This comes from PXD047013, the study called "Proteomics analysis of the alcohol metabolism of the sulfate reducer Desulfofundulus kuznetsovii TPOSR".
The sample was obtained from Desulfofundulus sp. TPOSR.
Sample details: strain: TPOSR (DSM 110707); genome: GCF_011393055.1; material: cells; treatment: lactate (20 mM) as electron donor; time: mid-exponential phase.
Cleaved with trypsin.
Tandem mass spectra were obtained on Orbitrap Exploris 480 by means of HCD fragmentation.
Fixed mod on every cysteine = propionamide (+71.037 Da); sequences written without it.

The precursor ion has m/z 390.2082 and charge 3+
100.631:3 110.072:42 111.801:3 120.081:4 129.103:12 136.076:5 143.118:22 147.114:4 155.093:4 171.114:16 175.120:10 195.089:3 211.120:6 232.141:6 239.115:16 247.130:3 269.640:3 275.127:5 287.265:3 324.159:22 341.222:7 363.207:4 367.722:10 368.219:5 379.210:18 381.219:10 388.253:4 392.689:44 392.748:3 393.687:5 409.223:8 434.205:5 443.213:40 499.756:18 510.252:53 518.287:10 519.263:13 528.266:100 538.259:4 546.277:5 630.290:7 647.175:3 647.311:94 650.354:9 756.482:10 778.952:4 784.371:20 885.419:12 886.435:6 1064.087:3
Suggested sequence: LGLTHHMFGR (confidence 99%)
Modified residues: none
Chemical formula: C52H81N17O12S
Calculated mass: 1167.5971 Da
Intensity explained: 80%
Backbone bonds with an ion: 9 of 9
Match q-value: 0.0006
From protein: sulfate adenylyltransferase (SAMN02745219_03055, A0A1M6L4S9)
Location: 290-299
Order not shown by the fragments: none
Identified fragments:
100.631 3 none
110.072 42 imm. H
111.801 3 none
120.081 4 imm. F
129.103 12 none
136.076 5 none
143.118 22 a2
147.114 4 none
155.093 4 none
171.114 16 b2
175.120 10 y1
195.089 3 none
211.120 6 int TH-CO
232.141 6 y2
239.115 16 int TH
247.130 3 int HH-CO
269.640 3 none
275.127 5 int HH
287.265 3 none
324.159 22 y5^2
341.222 7 none
363.207 4 none
367.722 10 none
368.219 5 none
379.210 18 y3
381.219 10 none
388.253 4 none
392.689 44 y6^2
392.748 3 none
393.687 5 none
409.223 8 int GLTH
434.205 5 y7-H2O^2
443.213 40 y7^2
499.756 18 y8^2
510.252 53 y4
518.287 10 none
519.263 13 y9-H2O^2
528.266 100 y9^2
538.259 4 none
546.277 5 none
630.290 7 y5-NH3
647.175 3 none
647.311 94 y5
650.354 9 none
756.482 10 none
778.952 4 none
784.371 20 y6
885.419 12 y7
886.435 6 none
1064.087 3 none